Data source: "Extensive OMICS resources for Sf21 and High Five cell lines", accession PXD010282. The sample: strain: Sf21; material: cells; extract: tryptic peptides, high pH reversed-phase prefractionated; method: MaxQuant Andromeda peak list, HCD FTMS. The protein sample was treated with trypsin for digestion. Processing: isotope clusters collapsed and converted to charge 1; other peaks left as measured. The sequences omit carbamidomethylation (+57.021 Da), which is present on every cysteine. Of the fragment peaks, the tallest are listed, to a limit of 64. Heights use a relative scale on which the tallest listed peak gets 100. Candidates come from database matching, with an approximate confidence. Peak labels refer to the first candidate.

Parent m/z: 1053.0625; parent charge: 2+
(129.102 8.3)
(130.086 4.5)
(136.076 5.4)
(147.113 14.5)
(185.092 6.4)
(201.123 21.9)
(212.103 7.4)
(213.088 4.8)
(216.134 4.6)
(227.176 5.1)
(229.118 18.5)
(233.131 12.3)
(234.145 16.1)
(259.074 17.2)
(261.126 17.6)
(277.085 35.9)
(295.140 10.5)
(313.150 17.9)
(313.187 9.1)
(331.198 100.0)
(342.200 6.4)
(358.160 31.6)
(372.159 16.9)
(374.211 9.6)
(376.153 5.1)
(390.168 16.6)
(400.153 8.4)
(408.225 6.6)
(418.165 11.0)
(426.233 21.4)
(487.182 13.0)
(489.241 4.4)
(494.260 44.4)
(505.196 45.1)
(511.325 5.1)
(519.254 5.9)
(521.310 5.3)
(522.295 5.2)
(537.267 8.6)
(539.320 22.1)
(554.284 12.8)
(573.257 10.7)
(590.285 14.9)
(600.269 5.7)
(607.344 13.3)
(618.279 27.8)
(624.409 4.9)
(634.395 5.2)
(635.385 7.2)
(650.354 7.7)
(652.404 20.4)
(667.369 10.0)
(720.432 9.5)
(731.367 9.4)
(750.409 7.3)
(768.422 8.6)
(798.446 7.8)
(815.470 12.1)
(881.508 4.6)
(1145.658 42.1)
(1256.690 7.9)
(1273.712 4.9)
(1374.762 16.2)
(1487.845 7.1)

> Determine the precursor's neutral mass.
M = (m/z − 1.00728) × 2 = 2104.110 Da.

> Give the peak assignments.
y1 (147.113), y2 (234.145), y3 (331.198), y4 (494.260), y5 (607.344), y6 (720.432), y10 (1145.658), y11 (1273.712), y12 (1374.762), y13 (1487.845), b2 (229.118), b3 (358.160), b4 (505.196), b5 (618.279), b6 (731.367), y1-H2O (129.102), y1-NH3 (130.086), y2-H2O (216.134), y3-H2O (313.187), y11-NH3 (1256.690), b4-H2O (487.182), b5-CH4SO (554.284), b5-H2O (600.269), b6-CH4SO (667.369), b7-CH4SO (768.422), a2 (201.123), a5 (590.285), int. PS (185.092), int. PN (212.103), int. LL (227.176), int. M(+15.99)L-CO (233.131), int. EM(+15.99)-H2O (259.074), int. M(+15.99)L (261.126), int. EM(+15.99) (277.085), int. PNT-H2O (295.140), int. PNT (313.150), int. LEM(+15.99)-H2O (372.159), int. M(+15.99)LL (374.211), int. LEM(+15.99) (390.168), int. PNTL (426.233), int. PNTLL (539.320), int. PNTLLL (652.404), imm Y (136.076)

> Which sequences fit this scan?
DLEM(+15.99)LLTQPNTLLLYPSK
Chance of being right: 0.99

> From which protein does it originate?
tRNA-uridine aminocarboxypropyltransferase (SFRICE_028104, A0A2H1WWE0, Spodoptera frugiperda), residues 93 to 110.

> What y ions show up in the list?
y1, y2, y3, y4, y5, y6, y10, y11, y12 and y13.